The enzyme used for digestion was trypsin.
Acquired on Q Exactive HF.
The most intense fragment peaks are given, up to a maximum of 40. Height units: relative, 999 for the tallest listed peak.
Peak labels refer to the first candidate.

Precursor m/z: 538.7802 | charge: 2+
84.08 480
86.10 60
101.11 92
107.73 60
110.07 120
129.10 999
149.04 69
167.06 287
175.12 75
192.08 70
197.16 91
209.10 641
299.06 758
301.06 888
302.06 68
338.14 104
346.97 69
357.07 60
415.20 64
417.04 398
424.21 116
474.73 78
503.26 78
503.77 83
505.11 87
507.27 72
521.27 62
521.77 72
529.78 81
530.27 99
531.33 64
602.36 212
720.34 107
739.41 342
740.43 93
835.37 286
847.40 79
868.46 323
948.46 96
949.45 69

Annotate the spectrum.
{"175.12": "y1+ +R", "531.33": "y5+", "602.36": "y6+ +A", "739.41": "y7+ +H", "868.46": "y8+ +E", "503.26": "y9++ +H", "209.10": "b2+ +AH", "338.14": "b3+ +E", "529.78": "prec-H2O++", "530.27": "prec-NH3++", "86.10": "imm(L/I)", "110.07": "imm(H)", "503.77": "y9++ iso1"}

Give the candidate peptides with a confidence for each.
AHEHAATIAR
Confidence: probable, 90%
Runners-up: -

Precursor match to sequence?
The m/z calculates to 538.7834, so the error is -6.0 ppm.

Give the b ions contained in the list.
b2 and b3.

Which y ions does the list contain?
y1, y5, y6, y7, y8 and y9.